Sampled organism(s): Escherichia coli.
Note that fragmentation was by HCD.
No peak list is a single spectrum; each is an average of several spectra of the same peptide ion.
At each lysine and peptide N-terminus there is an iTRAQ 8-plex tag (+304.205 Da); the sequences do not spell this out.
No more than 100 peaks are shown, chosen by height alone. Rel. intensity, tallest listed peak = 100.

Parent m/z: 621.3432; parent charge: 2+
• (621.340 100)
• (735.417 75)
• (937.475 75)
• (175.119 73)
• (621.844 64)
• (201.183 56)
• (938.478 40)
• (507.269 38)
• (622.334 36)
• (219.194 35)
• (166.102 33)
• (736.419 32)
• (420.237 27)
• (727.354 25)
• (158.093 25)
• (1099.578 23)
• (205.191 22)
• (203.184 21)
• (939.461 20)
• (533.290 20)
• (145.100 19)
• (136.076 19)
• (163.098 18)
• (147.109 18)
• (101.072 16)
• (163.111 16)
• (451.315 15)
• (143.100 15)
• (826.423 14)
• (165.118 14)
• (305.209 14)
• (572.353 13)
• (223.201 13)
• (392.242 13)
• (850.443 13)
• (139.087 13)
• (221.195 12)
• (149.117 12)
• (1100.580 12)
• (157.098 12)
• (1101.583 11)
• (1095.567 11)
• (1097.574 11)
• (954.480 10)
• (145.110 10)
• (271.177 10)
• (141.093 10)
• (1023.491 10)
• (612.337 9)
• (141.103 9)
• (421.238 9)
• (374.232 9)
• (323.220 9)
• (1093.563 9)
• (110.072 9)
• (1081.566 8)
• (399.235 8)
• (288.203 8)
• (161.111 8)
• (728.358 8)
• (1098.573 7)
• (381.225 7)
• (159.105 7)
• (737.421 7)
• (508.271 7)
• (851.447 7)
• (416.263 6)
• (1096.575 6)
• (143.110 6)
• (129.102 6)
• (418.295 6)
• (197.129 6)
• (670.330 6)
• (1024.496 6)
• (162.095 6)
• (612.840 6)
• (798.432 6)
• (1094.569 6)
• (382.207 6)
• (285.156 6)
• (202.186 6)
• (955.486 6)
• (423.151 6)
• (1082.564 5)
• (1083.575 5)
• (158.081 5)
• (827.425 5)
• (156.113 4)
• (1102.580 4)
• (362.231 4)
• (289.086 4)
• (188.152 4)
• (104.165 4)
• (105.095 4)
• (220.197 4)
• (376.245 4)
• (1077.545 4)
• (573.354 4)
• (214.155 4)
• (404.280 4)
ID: SDYGVQLR
Match probability: 99%
Modified residues: only the fixed ones
Calculated mass: 1240.6719 Da
Source protein: Small ribosomal subunit protein uS4 (rpsD, P0A7V8)
Organism: Escherichia coli
Matched peaks: 101.072: Q immonium; 136.076: Y immonium; 158.093: y1-NH3; 175.119: y1; 271.177: y2-NH3; 285.156: GVQ internal; 288.203: y2; 305.209: cleaved tag; 392.242: b1; 399.235: y3-NH3; 416.263: y3; 507.269: b2; 508.271: b2 13C; 572.353: y5; 573.354: y5 13C; 612.337: precursor-H2O++; 612.840: precursor-H2O++ 13C; 621.340: precursor++; 621.844: precursor++ 13C; 670.330: b3; 727.354: b4; 728.358: b4 13C; 735.417: y6; 736.419: y6 13C; 737.421: y6 13C2; 798.432: a5; 826.423: b5; 827.425: b5 13C; 850.443: y7; 851.447: y7 13C; 937.475: b6-NH3; 938.478: b6-NH3 13C; 954.480: b6; 955.486: b6 13C